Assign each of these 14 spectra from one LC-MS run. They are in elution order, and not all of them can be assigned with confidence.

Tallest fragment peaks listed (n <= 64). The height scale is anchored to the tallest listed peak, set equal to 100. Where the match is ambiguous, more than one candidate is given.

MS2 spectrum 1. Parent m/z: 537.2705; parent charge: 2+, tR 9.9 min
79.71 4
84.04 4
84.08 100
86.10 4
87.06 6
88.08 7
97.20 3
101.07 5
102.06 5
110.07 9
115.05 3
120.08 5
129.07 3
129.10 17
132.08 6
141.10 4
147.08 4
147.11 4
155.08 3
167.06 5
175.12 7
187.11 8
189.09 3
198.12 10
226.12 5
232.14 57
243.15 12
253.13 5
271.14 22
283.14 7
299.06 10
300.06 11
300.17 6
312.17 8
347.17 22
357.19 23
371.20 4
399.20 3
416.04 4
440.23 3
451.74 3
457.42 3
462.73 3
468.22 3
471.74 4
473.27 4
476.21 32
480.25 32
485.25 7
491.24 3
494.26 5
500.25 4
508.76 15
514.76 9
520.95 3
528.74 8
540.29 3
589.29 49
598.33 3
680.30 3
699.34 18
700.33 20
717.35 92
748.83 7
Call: ERAQLEDGR
P(correct): 0.95
Other contenders: none close
PTMs: none; Precursor error: +0.3 ppm
What each peak is: 84.04 = immonium E-18; 86.10 = immonium L/I; 101.07 = immonium Q; 102.06 = a1; 175.12 = y1; 232.14 = y2; 347.17 = y3; 357.19 = b3; 468.22 = b4-17; 476.21 = y4; 485.25 = b4; 589.29 = y5; 598.33 = b5; 699.34 = y6-18; 700.33 = y6-17; 717.35 = y6

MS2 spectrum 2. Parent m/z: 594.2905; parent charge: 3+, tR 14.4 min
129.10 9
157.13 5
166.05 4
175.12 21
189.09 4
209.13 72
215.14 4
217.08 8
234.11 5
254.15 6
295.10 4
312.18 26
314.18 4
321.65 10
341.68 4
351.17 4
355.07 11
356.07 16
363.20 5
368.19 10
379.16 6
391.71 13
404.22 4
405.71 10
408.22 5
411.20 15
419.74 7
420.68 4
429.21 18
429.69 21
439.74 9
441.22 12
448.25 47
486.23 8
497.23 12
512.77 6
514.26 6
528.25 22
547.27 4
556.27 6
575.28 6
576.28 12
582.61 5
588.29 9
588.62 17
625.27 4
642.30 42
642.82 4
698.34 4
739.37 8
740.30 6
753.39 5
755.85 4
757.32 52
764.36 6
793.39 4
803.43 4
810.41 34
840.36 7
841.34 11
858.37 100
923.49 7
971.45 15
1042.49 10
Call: unidentified

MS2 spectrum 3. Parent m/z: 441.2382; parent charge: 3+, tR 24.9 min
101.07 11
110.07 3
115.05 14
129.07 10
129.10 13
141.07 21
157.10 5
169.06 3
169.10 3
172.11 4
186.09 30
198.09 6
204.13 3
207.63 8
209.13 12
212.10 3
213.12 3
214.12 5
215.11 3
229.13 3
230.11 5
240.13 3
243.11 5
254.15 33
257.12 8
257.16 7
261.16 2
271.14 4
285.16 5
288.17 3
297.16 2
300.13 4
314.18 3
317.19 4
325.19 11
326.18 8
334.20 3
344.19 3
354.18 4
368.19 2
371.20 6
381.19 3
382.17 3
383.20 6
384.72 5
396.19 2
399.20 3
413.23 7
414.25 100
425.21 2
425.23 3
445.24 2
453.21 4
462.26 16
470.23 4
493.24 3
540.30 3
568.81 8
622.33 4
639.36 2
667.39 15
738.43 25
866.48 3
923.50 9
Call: unknown

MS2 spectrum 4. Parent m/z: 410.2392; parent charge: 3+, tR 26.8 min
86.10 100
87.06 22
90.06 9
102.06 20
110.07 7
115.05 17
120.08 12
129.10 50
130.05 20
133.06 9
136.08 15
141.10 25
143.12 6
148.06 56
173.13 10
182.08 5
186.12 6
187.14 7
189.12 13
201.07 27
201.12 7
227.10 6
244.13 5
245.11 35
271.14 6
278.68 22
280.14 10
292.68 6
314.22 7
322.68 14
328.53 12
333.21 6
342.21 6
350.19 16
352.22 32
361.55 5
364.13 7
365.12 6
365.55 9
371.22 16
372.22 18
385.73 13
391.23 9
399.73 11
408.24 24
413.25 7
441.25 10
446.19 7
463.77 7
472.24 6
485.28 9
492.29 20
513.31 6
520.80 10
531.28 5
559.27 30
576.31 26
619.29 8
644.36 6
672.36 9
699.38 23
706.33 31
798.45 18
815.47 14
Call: unassigned

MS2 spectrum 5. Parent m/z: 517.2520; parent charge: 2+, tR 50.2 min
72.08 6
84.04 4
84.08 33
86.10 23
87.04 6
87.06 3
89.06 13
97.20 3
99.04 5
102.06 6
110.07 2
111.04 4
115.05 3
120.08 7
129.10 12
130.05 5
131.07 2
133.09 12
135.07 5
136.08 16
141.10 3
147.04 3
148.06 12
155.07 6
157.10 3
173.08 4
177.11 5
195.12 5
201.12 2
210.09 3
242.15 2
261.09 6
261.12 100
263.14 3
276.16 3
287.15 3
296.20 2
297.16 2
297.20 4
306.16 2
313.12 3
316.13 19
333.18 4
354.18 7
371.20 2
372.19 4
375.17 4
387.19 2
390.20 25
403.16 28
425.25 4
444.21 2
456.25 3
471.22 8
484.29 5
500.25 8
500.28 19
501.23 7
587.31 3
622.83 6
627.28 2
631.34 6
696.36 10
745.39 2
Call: TGFNLGSDGR(+10)
P(correct): 0.35
Other contenders: another sequence or form (0.65)
What each peak is: 86.10 = immonium L/I; 87.06 = immonium N; 120.08 = immonium F; 242.15 = y2; 403.16 = b4-17; 444.21 = y4; 501.23 = y5

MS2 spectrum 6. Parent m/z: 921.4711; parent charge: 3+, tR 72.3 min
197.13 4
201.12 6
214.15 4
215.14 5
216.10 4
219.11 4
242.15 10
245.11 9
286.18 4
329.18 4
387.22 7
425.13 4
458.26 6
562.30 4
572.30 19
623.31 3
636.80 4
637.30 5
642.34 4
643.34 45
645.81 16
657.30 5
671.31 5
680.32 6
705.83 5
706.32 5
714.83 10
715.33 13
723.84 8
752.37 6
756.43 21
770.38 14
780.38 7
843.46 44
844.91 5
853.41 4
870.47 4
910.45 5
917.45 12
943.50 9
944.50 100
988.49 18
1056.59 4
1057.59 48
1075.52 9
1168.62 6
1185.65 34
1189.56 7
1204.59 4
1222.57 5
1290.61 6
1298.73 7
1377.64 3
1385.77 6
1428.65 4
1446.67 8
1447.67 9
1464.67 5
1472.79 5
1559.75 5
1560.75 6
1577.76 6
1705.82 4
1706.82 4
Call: FAAEHTIFASNTSSLQITSIANATTR(+10)
P(correct): 0.99
Other contenders: none close
PTMs: a heavy SILAC label on R26; Precursor error: +0.2 ppm
What each peak is: 197.13 = internal-TI-18; 201.12 = internal-SL; 214.15 = internal-LQ-28; 215.14 = internal-TI; 216.10 = internal-NT; 219.11 = b2; 242.15 = internal-LQ; 286.18 = y2; 329.18 = internal-SLQ; 387.22 = y3; 458.26 = y4; 572.30 = y5; 636.80 = b12-18^2; 637.30 = b12-17^2; 643.34 = y6; 645.81 = b12^2; 657.30 = b6; 680.32 = b13-18^2; 723.84 = b14-18^2; 752.37 = b7-18; 756.43 = y7; 770.38 = b7; 780.38 = b15-18^2; 843.46 = y8; 844.91 = b16-17^2; 853.41 = b16^2; 917.45 = b8; 944.50 = y9; 988.49 = b9; 1057.59 = y10; 1075.52 = b10; 1168.62 = y11-17; 1185.65 = y11; 1189.56 = b11; 1290.61 = b12; 1298.73 = y12; 1377.64 = b13; 1385.77 = y13; 1446.67 = b14-18; 1447.67 = b14-18 M+1; 1464.67 = b14; 1472.79 = y14; 1559.75 = b15-18; 1560.75 = b15-17; 1577.76 = b15; 1705.82 = b16; 1706.82 = b16 M+1

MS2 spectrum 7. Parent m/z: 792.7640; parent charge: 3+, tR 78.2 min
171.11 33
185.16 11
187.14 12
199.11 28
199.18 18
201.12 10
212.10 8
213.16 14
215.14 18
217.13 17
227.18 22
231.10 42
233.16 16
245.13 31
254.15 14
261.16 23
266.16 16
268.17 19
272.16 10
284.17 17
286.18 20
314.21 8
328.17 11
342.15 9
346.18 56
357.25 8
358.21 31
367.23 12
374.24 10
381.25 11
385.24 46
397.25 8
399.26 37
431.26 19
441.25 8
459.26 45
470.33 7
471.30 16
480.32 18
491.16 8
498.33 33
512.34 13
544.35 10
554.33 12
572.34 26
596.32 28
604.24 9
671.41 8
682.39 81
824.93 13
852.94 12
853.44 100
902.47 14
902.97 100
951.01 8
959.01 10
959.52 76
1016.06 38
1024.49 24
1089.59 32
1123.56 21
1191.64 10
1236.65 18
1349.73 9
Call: TPFLLVGTQIDLR(+10)DDPSTIEK(+8)
P(correct): 0.99
Other contenders: none close
PTMs: a heavy SILAC label on R13 and a heavy SILAC label on K21; Precursor error: -0.1 ppm
What each peak is: 171.11 = a2; 185.16 = internal-LV-28; 187.14 = internal-TI-28; 199.11 = b2; 199.18 = internal-LL-28; 213.16 = internal-LV; 215.14 = internal-TI; 217.13 = internal-PF-28; 227.18 = internal-LL; 233.16 = internal-FL-28; 245.13 = internal-PF; 261.16 = internal-FL; 266.16 = y2-18; 284.17 = y2; 328.17 = b3-18; 346.18 = b3; 358.21 = internal-PFL; 374.24 = internal-FLL; 397.25 = y3; 431.26 = a4; 441.25 = b4-18; 459.26 = b4; 471.30 = internal-PFLL; 544.35 = a5; 554.33 = b5-18; 572.34 = b5; 596.32 = y10^2; 671.41 = b6; 682.39 = y6; 824.93 = y14^2; 853.44 = y15^2; 902.97 = y16^2; 951.01 = y17-17^2; 959.52 = y17^2; 1016.06 = y18^2; 1089.59 = y19^2; 1191.64 = y10

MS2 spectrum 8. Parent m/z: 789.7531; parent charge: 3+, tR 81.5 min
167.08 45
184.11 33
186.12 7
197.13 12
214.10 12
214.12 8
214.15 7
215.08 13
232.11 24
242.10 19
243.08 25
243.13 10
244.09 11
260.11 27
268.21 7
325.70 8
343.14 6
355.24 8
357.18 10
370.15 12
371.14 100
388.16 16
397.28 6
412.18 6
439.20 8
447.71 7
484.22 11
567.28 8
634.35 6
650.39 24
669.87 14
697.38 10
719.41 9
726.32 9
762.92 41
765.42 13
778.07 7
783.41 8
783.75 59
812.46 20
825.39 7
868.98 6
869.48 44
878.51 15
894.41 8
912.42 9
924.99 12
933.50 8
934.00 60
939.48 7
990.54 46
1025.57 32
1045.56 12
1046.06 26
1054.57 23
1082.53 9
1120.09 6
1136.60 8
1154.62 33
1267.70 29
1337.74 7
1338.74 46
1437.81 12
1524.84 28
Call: QMQLENVSVALEFLDR(+10)ESIK(+8)
P(correct): 0.99
Other contenders: none close
PTMs: a heavy SILAC label on R16 and a heavy SILAC label on K20; Precursor error: +4.4 ppm
What each peak is: 186.12 = internal-NV-28; 214.12 = internal-NV; 232.11 = a2; 242.10 = b2-18; 243.08 = b2-17; 243.13 = internal-LE; 244.09 = internal-EN; 260.11 = b2; 268.21 = y2; 325.70 = y5^2; 355.24 = y3; 357.18 = internal-LEN; 370.15 = b3-18; 371.14 = b3-17; 388.16 = b3; 484.22 = b4-17; 634.35 = y10^2; 650.39 = y5; 669.87 = y11^2; 719.41 = y12^2; 726.32 = b6-18; 762.92 = y13^2; 765.42 = y6; 783.75 = p-18^3; 812.46 = y14^2; 825.39 = b7-18; 869.48 = y15^2; 878.51 = y7; 912.42 = b8-18; 924.99 = y16-18^2; 934.00 = y16^2; 990.54 = y17^2; 1025.57 = y8; 1045.56 = y18-18^2; 1046.06 = y18-17^2; 1054.57 = y18^2; 1082.53 = b10-18; 1120.09 = y19^2; 1136.60 = y9-18; 1154.62 = y9; 1267.70 = y10; 1338.74 = y11; 1437.81 = y12; 1524.84 = y13

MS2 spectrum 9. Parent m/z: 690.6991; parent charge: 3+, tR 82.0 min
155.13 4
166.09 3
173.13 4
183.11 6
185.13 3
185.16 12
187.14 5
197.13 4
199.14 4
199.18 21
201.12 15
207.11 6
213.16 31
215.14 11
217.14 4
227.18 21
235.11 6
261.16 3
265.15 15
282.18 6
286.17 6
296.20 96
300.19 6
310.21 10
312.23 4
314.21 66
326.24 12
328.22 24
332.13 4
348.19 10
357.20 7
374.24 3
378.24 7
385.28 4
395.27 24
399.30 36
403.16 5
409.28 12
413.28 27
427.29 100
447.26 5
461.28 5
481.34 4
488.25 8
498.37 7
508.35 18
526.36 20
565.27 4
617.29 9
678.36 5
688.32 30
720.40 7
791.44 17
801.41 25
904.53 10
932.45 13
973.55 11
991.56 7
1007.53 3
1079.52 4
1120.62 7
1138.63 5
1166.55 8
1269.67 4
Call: LLVEHQAISFMLAEMAMK(+8)
P(correct): 0.90
Other contenders: none close
PTMs: a heavy SILAC label on K18; Precursor error: +7.3 ppm
What each peak is: 155.13 = y1; 199.18 = a2; 227.18 = b2; 286.17 = y2; 326.24 = b3; 332.13 = internal-AEM; 348.19 = internal-ISF; 357.20 = y3; 403.16 = internal-AEMA; 488.25 = y4; 617.29 = y5; 688.32 = y6; 720.40 = b6; 791.44 = b7; 801.41 = y7; 904.53 = b8; 932.45 = y8; 973.55 = b9-18; 991.56 = b9; 1079.52 = y9; 1120.62 = b10-18; 1138.63 = b10; 1166.55 = y10; 1269.67 = b11

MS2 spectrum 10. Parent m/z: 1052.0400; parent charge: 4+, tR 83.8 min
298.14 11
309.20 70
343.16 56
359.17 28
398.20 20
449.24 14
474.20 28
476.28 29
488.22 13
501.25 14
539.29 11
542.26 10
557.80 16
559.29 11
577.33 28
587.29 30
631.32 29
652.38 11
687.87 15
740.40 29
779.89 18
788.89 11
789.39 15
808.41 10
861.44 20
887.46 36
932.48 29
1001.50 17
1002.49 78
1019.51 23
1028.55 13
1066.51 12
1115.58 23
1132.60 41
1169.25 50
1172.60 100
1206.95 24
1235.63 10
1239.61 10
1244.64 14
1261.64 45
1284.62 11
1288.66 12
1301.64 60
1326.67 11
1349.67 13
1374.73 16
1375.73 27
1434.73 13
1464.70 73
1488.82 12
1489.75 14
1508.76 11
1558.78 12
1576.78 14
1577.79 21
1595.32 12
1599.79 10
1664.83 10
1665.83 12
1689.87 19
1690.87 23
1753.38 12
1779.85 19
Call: VENMIIPAQGHFGISAATGGLADDHDVLSFLTFQLTEPGK(+8)
P(correct): 0.90
Other contenders: none close
PTMs: a heavy SILAC label on K40; Precursor error: +6.6 ppm
What each peak is: 309.20 = y3; 343.16 = b3; 359.17 = internal-NMI; 449.24 = internal-SFLT; 474.20 = b4; 488.22 = internal-ENMI; 539.29 = y5; 559.29 = a5; 587.29 = b5; 652.38 = y6; 789.39 = b15-17^2; 1028.55 = y9; 1169.25 = y34^3; 1172.60 = b11-18; 1206.95 = y35^3; 1244.64 = y36^3; 1261.64 = y24-18^2; 1349.67 = y26^2; 1375.73 = y12; 1434.73 = y28^2; 1488.82 = y13; 1489.75 = b14-18; 1576.78 = y30^2; 1577.79 = b15-17; 1665.83 = b16; 1753.38 = y34^2

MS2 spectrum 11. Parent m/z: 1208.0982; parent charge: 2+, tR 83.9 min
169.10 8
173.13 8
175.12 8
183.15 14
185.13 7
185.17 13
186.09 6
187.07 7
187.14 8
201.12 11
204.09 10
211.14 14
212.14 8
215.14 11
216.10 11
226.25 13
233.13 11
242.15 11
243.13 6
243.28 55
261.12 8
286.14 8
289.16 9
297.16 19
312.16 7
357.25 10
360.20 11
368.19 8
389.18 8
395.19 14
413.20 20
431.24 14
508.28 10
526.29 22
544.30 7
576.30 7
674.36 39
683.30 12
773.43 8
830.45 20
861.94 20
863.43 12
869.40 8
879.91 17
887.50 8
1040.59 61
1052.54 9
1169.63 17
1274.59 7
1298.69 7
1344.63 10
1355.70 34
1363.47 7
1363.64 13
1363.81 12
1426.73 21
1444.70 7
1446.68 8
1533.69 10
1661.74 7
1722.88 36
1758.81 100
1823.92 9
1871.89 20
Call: ETVTILPGASFFSSDESFAMIR(+10)
P(correct): 0.90
Other contenders: none close
PTMs: a heavy SILAC label on R22; Precursor error: +4.8 ppm
What each peak is: 185.13 = y1; 216.10 = internal-GAS; 312.16 = b3-18; 413.20 = b4-18; 526.29 = b5-18; 544.30 = b5; 863.43 = y7; 879.91 = y16^2; 1446.68 = y12; 1533.69 = y13; 1661.74 = y15; 1758.81 = y16; 1871.89 = y17

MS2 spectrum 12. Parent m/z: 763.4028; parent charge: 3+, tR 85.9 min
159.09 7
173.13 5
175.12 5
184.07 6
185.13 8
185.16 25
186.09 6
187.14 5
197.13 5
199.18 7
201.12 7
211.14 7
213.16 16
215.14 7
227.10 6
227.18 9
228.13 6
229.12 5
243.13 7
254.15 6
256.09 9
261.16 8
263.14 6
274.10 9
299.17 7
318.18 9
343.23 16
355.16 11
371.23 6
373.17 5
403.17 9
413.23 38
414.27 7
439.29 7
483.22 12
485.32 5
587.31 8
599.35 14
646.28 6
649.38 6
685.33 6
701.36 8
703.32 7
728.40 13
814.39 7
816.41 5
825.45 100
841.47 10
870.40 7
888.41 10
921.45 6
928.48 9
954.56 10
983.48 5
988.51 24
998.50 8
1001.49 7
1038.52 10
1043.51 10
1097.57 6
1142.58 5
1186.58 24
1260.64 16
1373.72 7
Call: LVMASLYHIYVALEEEIER(+10)
P(correct): 0.90
Other contenders: none close
PTMs: a heavy SILAC label on R19; Precursor error: +3.0 ppm
What each peak is: 185.13 = y1; 185.16 = a2; 213.16 = b2; 587.31 = b10-18^2; 685.33 = y5; 814.39 = y6; 928.48 = y15-18^2; 998.50 = y8; 1038.52 = y17^2; 1043.51 = b18-18^2; 1097.57 = y9; 1260.64 = y10; 1373.72 = y11

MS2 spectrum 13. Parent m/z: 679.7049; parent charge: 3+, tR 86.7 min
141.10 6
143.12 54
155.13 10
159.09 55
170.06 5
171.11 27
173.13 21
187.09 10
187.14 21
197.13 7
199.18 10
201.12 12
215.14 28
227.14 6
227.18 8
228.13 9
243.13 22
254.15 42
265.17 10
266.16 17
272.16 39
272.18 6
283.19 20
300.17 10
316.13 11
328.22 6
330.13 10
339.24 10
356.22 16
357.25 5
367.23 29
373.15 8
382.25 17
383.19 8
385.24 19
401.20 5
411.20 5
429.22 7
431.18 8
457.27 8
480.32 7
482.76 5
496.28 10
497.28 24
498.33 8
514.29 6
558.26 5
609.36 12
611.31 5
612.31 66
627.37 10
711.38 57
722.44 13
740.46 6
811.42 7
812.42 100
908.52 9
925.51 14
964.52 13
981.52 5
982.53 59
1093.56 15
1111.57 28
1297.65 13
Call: GLTLIELWEGLTVDDVQK(+8)
P(correct): 0.99
Other contenders: none close
PTMs: a heavy SILAC label on K18; Precursor error: +0.4 ppm
What each peak is: 143.12 = a2; 155.13 = y1; 159.09 = immonium W; 171.11 = b2; 173.13 = internal-TV-28; 187.14 = internal-LT-28; 197.13 = internal-LT-18; 199.18 = internal-LI-28; 201.12 = internal-TV; 215.14 = internal-LT; 227.18 = internal-LI; 228.13 = internal-VQ; 243.13 = internal-IE; 254.15 = b3-18; 265.17 = y2-18; 266.16 = y2-17; 272.16 = b3; 272.18 = internal-LW-28; 283.19 = y2; 300.17 = internal-LW; 316.13 = internal-WE; 328.22 = internal-LTL; 330.13 = internal-VDD; 356.22 = internal-LIE; 357.25 = a4; 367.23 = b4-18; 373.15 = internal-WEG; 382.25 = y3; 385.24 = b4; 401.20 = internal-EGLT; 431.18 = internal-TVDD; 457.27 = internal-TLIE; 480.32 = b5-18; 482.76 = y9-18^2; 497.28 = y4; 498.33 = b5; 558.26 = internal-ELWE; 609.36 = b6-18; 612.31 = y5; 627.37 = b6; 711.38 = y6; 722.44 = b7-18; 740.46 = b7; 812.42 = y7; 908.52 = b8-18; 925.51 = y8; 964.52 = y9-18; 982.53 = y9; 1093.56 = y10-18; 1111.57 = y10; 1297.65 = y11

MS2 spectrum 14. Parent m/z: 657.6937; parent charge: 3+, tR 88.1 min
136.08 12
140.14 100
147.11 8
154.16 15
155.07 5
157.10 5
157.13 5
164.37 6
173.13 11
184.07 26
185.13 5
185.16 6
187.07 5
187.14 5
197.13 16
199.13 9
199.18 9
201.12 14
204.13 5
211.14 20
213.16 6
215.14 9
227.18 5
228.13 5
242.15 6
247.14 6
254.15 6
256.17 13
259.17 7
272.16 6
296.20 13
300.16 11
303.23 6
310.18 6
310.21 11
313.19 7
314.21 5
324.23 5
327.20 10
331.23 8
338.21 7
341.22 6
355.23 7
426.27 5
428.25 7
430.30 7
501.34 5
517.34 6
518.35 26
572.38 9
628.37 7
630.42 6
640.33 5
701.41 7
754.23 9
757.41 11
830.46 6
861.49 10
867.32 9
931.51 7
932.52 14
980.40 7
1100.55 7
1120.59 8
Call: DALVFVLIDEVESLTAAR(+10)
P(correct): 0.90
Other contenders: none close
PTMs: a heavy SILAC label on R18; Precursor error: -0.4 ppm
What each peak is: 185.13 = y1; 187.07 = b2; 256.17 = y2; 272.16 = a3; 300.16 = b3; 310.18 = y3-17; 327.20 = y3; 428.25 = y4; 628.37 = y6; 757.41 = y7; 1100.55 = y10

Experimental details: enzyme=trypsin. Setup: Q Exactive HF, HCD.